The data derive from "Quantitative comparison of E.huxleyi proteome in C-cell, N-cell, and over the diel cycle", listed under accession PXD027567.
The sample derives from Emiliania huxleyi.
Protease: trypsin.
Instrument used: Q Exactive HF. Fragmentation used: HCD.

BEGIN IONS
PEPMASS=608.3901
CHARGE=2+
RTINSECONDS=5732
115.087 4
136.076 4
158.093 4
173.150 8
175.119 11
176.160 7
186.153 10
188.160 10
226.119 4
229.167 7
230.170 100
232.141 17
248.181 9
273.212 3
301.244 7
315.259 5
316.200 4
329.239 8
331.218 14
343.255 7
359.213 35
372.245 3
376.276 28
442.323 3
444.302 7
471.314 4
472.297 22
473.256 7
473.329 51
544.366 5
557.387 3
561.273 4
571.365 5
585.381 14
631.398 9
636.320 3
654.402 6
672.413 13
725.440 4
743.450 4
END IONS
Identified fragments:
376.276 y1 +K(tmt)
473.329 y2 +P
544.366 y3 +A
631.398 y4 +S
316.200 y4++
359.213 b1 +(tmt)-E
472.297 b2 +L
585.381 b3 +L
672.413 b4 +S
743.450 b5 +A
654.402 b4-H2O
725.440 b5-H2O
331.218 a1
444.302 a2
557.387 a3
230.170 intact tag
What it could be:
1. (tmt)-ELLSAPK(tmt) (0.99)
Monoisotopic mass: 1214.7640 Da | Bond coverage: 6 of 6